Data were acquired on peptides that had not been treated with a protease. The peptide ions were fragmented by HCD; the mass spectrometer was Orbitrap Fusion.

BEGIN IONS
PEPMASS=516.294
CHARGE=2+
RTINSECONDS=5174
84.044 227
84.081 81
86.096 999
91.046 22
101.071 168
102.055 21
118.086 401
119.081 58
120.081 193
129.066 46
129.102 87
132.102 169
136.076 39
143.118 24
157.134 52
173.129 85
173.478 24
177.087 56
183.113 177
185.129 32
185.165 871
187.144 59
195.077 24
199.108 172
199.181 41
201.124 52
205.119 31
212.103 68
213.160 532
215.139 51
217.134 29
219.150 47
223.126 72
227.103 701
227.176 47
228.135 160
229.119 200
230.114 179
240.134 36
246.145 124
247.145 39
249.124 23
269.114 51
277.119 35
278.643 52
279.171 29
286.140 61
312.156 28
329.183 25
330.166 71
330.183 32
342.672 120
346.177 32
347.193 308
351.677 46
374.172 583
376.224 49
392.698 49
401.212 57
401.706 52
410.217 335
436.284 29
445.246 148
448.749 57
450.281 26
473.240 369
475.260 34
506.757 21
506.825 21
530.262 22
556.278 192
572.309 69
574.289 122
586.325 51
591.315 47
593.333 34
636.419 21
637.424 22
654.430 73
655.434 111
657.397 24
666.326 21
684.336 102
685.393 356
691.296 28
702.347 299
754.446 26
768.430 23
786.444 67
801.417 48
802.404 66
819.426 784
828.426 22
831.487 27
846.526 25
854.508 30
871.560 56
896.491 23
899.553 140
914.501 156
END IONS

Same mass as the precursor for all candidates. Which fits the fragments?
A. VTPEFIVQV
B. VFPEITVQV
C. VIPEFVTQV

Option C.

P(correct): 0.99
What each peak is: 118.09 = y1+ | 246.15 = y2+ | 347.19 = y3+ | 593.33 = y5+ | 819.43 = y7+ | 213.16 = b2+ | 586.33 = b5+ | 685.39 = b6+ | 786.44 = b7+ | 914.50 = b8+ | 228.14 = y2-H2O+ | 229.12 = y2-NH3+ | 329.18 = y3-H2O+ | 330.17 = y3-NH3+ | 801.42 = y7-H2O+ | 802.40 = y7-NH3+ | 768.43 = b7-H2O+ | 896.49 = b8-H2O+ | 185.17 = a2+ | 657.40 = a6+ | 173.13 = int(VT-CO) | 183.11 = int(VT-H2O) | 199.11 = int(PE-CO) | 201.12 = int(VT) | 212.10 = int(TQ-H2O) | 219.15 = int(FV-CO) | 227.10 = int(PE) | 230.11 = int(TQ) | 247.15 = int(FV) | 249.12 = int(EF-CO) | 277.12 = int(EF) | 374.17 = int(PEF) | 473.24 = int(PEFV) | 574.29 = int(PEFVT) | 702.35 = int(PEFVTQ) | 84.04 = Imm-E-H2O | 86.10 = Imm-L/I | 101.07 = Imm-Q | 102.06 = Imm-E | 120.08 = Imm-F